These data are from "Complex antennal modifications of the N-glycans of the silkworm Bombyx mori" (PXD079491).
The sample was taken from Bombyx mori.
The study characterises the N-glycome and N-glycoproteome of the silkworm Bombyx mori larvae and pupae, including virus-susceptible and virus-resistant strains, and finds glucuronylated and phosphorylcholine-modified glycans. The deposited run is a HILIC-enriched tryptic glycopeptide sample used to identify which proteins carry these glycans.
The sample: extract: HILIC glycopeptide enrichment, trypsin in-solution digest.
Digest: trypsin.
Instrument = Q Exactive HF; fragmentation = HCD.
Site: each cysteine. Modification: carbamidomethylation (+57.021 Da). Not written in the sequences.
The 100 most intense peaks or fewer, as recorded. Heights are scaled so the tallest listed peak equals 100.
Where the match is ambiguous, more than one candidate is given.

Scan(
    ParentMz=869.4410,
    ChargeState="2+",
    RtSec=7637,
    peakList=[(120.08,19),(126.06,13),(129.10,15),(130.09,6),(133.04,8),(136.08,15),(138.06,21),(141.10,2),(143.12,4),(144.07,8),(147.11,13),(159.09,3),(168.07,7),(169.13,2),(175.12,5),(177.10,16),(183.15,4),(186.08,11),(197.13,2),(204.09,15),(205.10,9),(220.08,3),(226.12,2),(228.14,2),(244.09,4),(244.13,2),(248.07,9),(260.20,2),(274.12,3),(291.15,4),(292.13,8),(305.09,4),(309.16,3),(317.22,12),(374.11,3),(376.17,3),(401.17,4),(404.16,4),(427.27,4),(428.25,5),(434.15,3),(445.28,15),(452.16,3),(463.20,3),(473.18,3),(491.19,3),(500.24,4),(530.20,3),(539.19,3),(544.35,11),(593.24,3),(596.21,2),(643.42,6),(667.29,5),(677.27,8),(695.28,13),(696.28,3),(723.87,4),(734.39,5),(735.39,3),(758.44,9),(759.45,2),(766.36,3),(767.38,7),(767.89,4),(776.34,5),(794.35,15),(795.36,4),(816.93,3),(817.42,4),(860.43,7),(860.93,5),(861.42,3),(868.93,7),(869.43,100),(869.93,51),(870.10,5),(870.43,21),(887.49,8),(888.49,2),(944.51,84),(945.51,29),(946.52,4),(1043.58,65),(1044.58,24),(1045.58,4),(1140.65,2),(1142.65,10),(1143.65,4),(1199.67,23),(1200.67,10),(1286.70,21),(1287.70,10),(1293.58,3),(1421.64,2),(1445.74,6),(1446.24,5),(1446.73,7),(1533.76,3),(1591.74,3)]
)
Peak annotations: 120.08 (imm F); 129.10 (y1-H2O); 130.09 (y1-NH3); 133.04 (imm C(cam)); 147.11 (y1); 177.10 (a2); 205.10 (b2); 220.08 (int(SC-CO)); 226.12 (int(SGV-H2O)); 228.14 (int(VQ)); 244.13 (int(SGV)); 248.07 (int(SC)); 260.20 (y2); 274.12 (b3-H2O); 292.13 (b3); 305.09 (int(CSG)); 317.22 (y3); 401.17 (int(VGED)); 404.16 (int(CSGV)); 427.27 (y4-H2O); 428.25 (y4-NH3); 434.15 (b4-H2O); 445.28 (y4); 452.16 (b4); 539.19 (b5); 544.35 (y5); 596.21 (b6); 643.42 (y6); 667.29 (a7); 677.27 (b7-H2O); 695.28 (b7); 696.28 (b7 13C); 723.87 (y14++); 758.44 (y7); 759.45 (y7 13C); 766.36 (a8); 767.38 (y15++); 767.89 (y15++ 13C); 776.34 (b8-H2O); 794.35 (b8); 795.36 (b8 13C); 860.43 (precursor-H2O++); 860.93 (precursor-H2O++ 13C); 861.42 (precursor-H2O++ 13C2); 869.43 (precursor++); 869.93 (precursor++ 13C); 870.43 (precursor++ 13C2); 887.49 (y8); 888.49 (y8 13C); 944.51 (y9); 945.51 (y9 13C); 946.52 (y9 13C2); 1043.58 (y10); 1044.58 (y10 13C); 1045.58 (y10 13C2); 1142.65 (y11); 1143.65 (y11 13C); 1199.67 (y12); 1200.67 (y12 13C); 1286.70 (y13); 1287.70 (y13 13C); 1293.58 (b13); 1421.64 (b14); 1533.76 (y15); 1591.74 (b16)
Candidate sequences: {"GFSCSGVVGEDVVQGLK": "almost certain"}
Mods: only the fixed ones; Molecular formula: C74H120N20O26S; Precursor mass error: +15.6 ppm; Matched intensity: 80%; Measured neutral mass: 1736.867 Da; Residues whose order the peaks leave open: G1-F2